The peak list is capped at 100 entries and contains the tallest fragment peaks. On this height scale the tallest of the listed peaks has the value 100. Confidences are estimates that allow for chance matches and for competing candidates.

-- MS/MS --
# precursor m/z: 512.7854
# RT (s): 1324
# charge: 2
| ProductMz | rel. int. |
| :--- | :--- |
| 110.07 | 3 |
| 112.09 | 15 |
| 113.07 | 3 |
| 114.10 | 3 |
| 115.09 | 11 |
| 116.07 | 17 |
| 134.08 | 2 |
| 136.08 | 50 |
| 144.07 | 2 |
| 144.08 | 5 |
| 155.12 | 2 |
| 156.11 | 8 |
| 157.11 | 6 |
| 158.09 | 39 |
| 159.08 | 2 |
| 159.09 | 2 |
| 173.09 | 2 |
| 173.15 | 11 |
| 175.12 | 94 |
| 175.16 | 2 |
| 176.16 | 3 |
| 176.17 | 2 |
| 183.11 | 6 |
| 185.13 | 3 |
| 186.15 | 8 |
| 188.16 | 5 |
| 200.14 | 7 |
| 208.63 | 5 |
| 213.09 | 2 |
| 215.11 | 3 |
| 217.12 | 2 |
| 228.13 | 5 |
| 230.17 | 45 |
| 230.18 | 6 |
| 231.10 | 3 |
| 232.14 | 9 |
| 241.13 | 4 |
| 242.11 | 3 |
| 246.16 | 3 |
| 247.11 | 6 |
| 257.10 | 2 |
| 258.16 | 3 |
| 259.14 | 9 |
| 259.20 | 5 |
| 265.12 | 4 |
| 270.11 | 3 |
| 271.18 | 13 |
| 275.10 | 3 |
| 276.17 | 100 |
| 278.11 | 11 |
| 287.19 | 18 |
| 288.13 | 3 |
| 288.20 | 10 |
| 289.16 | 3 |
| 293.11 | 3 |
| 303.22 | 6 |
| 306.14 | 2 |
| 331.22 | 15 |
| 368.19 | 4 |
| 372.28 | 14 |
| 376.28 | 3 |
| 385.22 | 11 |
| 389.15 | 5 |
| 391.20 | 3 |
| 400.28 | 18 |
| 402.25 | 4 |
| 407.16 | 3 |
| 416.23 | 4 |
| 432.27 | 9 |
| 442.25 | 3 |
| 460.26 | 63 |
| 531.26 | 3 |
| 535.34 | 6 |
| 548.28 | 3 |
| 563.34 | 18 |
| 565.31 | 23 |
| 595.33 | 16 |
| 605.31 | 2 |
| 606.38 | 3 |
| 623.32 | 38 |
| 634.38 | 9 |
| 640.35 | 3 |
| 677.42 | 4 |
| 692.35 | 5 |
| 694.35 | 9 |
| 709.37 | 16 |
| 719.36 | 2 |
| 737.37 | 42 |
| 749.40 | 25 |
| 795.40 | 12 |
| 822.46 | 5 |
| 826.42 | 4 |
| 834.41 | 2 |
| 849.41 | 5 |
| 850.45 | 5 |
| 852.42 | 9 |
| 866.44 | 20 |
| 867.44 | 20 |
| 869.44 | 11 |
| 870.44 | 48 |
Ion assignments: 175.12 (y1); 276.17 (y2); 391.20 (y3); 287.19 (b1); 400.28 (b2); 563.34 (b3); 634.38 (b4); 749.40 (b5); 850.45 (b6); 157.11 (y1-H2O); 158.09 (y1-NH3); 258.16 (y2-H2O); 259.14 (y2-NH3); 259.20 (a1); 372.28 (a2); 535.34 (a3); 606.38 (a4); 822.46 (a6); 112.09 (imm R-NH3); 136.08 (imm Y); 230.17 (intact tag)
Sequences that fit:
#1 [+229.1629]-GLYADTR: near certain
Mass error: +1.0 ppm | Cleavages seen: 6 of 6 | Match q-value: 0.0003 | Source protein: Nuclear cap-binding protein subunit 3 (NCBP3, Q53F19)

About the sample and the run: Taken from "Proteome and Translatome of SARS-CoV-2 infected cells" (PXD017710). Species sampled: Homo sapiens. Sample details: run type: fraction series; material: cells; fraction: 2. Digestion enzyme: trypsin. How were the spectra acquired? On Q Exactive HF, using HCD.